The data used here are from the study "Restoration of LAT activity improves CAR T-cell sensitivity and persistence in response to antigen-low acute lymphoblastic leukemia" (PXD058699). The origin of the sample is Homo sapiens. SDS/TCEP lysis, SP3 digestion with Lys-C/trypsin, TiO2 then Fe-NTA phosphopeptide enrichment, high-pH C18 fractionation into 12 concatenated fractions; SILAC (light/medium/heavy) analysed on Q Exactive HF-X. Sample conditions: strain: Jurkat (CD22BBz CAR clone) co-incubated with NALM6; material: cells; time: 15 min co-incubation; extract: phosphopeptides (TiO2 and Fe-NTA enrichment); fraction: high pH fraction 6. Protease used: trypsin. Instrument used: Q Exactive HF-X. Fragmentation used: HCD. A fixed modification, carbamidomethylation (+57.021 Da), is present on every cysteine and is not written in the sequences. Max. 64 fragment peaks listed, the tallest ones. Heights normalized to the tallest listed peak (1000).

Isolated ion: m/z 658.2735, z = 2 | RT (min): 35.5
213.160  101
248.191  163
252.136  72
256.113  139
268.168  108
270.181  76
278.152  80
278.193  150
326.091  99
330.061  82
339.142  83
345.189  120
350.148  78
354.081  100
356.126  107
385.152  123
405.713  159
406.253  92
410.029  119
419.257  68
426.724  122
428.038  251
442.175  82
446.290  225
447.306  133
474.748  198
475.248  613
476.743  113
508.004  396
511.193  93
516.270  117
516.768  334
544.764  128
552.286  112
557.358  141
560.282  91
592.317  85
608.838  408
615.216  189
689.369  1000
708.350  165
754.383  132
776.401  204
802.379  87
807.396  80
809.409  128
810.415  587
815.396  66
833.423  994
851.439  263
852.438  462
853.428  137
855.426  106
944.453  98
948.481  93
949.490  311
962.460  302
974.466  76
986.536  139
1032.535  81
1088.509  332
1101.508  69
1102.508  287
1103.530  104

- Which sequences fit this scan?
  S(ph)WEGSPGEQPR(+6)
Conf.: 99%
Lower-ranked matches: none

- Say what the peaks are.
  278.193 = y2; 326.091 = a2; 345.189 = y6²⁺; 385.152 = b3-H3PO4; 406.253 = y3; 442.175 = b4-H3PO4; 592.317 = y5; 689.369 = y6; 776.401 = y7; 833.423 = y8; 944.453 = y9-H2O; 962.460 = y9